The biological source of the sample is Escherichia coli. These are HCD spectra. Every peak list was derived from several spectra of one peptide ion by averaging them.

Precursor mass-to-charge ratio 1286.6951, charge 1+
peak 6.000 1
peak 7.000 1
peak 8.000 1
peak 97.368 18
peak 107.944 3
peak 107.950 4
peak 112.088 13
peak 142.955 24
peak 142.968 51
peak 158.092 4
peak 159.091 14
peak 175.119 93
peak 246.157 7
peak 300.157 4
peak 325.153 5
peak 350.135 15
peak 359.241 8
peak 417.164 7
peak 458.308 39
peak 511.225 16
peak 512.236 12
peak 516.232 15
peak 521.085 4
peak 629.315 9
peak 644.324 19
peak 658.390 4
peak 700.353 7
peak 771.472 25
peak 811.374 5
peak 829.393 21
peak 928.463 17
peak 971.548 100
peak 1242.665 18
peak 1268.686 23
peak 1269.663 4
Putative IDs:
1. VTDAEIAEVLAR, probability 99%
Molecular formula: C55H95N15O20
Calculated monoisotopic mass: 1285.6878 Da
Matched intensity: 65%
Backbone bonds with an ion: 8 of 11
Protein: Chaperone protein ClpB (clpB, P63284)
Species: Escherichia coli
Residues whose order the peaks leave open: V1-D3, A4-E5
Fragment assignments: y1 (175.119), y2 (246.157), y3 (359.241), y4 (458.308), y6 (658.390), y7 (771.472), y9 (971.548), b5 (516.232), b6 (629.315), b7 (700.353), b8 (829.393), b9 (928.463), precursor-H2O (1268.686), precursor-NH3 (1269.663), AEV internal (300.157), TDAE internal (417.164), Imm-R-NH3 (112.088)